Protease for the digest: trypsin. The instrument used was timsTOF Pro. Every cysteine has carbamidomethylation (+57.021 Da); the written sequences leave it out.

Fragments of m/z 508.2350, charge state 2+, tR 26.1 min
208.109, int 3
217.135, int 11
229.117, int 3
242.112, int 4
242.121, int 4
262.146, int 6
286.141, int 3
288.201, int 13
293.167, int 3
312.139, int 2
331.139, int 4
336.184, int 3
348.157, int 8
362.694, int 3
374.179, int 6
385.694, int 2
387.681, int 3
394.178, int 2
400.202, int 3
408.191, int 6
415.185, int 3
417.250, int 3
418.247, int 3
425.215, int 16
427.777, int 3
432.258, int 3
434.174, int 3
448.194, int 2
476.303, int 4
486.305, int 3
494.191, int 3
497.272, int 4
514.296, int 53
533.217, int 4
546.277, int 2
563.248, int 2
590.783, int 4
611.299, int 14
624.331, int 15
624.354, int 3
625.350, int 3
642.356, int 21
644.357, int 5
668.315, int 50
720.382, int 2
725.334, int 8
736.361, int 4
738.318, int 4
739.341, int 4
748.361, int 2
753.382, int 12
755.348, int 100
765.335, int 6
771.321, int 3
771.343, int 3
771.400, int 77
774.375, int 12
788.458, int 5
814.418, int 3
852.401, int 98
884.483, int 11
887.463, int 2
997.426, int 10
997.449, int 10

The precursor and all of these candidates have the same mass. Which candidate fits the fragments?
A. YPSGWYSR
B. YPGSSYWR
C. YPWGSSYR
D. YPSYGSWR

Option A. Ion types: b and y; matched: 6 for A, 3 for B, 3 for C and 4 for D.

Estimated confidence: 99%
Ions assigned:
755.348  y(6)
852.401  y(7)
668.315  y(5)
425.215  y(3)
611.299  y(4)
348.157  b(3)
408.191  y(3)-NH3
738.318  y(6)-NH3
331.139  int. SGW
242.112  int. PSG
Probable co-eluting peptide: MIEQPELR, charge 2, m/z 508.26; its peaks: y(2) 288.201, y(3) 417.250, y(4) 514.296, y(5) 642.356, y(6) 771.400, y(7) 884.483